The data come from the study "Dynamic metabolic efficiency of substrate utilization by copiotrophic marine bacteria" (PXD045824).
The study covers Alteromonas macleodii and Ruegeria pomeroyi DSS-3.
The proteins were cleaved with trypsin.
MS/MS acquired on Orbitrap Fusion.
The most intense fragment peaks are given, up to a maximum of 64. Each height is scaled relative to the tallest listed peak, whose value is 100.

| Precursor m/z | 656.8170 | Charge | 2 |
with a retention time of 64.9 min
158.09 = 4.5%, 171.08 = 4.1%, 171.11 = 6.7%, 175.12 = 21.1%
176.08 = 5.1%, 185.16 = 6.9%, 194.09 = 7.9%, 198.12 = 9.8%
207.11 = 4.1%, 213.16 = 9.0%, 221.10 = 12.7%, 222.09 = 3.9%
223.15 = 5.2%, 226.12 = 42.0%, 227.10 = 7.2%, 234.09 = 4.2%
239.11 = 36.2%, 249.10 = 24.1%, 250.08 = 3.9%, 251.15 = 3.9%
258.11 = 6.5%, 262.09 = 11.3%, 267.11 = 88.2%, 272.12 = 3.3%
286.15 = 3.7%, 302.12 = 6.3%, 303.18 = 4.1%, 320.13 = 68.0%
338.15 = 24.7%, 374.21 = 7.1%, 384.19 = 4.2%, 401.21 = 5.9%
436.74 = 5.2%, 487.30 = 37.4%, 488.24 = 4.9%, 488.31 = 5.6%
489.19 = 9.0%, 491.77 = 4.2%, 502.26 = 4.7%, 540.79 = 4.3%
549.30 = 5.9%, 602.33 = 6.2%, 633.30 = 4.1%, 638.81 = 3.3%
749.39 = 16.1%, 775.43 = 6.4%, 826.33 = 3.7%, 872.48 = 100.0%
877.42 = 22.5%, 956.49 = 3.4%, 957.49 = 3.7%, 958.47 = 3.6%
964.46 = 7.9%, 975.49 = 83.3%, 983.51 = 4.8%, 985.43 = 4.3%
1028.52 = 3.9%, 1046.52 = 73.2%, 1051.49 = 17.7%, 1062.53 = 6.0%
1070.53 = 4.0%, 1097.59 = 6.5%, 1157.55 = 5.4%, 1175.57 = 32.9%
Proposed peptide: HEAPEFDIAAGR 99%
Modified residues: none
Monoisotopic mass: 1311.6208 Da
Mass error: -1.0 ppm
Explained intensity: 59%
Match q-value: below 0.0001
Taxon: Ruegeria pomeroyi
Precursor neutral mass: 1311.619 Da
Order taken from the database: P4-E5, A10-G11
Interpreted peaks:
ion	m/z
y(1)-17	158.09
y(1)	175.12
PE internal	227.10
a(2)	239.11
b(2)-18	249.10
b(2)	267.11
y(3)-17	286.15
y(3)	303.18
b(3)-18	320.13
b(3)	338.15
y(4)	374.21
y(5)	487.30
PEFD internal	489.19
y(6)	602.33
y(7)	749.39
b(7)	826.33
y(9)-18	957.49
y(9)-17	958.47
y(9)	975.49
y(10)-18	1028.52
y(10)	1046.52
y(11)-18	1157.55
y(11)	1175.57